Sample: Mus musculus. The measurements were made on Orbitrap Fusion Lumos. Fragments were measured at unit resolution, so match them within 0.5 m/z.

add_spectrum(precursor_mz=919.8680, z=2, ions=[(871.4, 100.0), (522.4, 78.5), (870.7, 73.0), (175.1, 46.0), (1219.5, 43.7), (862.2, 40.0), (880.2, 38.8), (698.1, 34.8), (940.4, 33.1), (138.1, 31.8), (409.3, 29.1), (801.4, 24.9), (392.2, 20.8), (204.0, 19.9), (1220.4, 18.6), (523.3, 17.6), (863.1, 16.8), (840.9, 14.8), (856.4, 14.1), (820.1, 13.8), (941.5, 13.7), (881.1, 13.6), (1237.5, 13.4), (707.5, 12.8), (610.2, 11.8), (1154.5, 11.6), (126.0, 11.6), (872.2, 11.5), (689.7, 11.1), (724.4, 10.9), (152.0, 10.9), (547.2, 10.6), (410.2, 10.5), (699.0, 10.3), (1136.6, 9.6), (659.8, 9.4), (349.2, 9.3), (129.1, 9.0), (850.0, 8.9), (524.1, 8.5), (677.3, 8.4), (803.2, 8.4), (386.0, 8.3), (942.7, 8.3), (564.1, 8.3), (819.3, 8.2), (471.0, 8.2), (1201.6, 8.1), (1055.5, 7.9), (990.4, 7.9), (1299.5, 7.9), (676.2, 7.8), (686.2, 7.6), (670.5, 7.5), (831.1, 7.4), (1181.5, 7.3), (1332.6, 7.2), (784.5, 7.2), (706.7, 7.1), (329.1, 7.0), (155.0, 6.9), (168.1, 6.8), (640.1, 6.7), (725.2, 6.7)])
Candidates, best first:
1. GSSDGRGS[Phospho]DSESDLPHR (less likely)
2. GSS[Phospho]DGRGSDSESDLPHR (less likely)
3. GS[Phospho]SDGRGSDSESDLPHR (less likely)
4. GSSDGRGSDS[Phospho]ESDLPHR (less likely)
Too few site-determining ions to place the modification firmly.
Species: Mus musculus
Measured neutral mass: 1837.721 Da
Fragment matches, assuming the first: 175.1 is y1, 409.3 is y3, 522.4 is y4, 724.4 is y6, 940.4 is y8, 471.0 is y8²⁺, 1055.5 is y9, 640.1 is y11²⁺, 784.5 is b8, 392.2 is y3-NH3, 1181.5 is y11-H3PO4, 698.1 is y13-H3PO4²⁺, 329.1 is b4-H2O, 386.0 is b5-H2O, 686.2 is b8-H3PO4, 801.4 is b9-H3PO4, 1219.5 is b13-H3PO4, 1299.5 is b13-H2O, 610.2 is b13-H3PO4²⁺, 1332.6 is b14-H3PO4, 204.0 is a3, 870.7 is p-H3PO4²⁺, 410.2 is y3 iso1, 523.3 is y4 iso1, 725.2 is y6 iso1, 941.5 is y8 iso1, 1220.4 is b13-H3PO4 iso1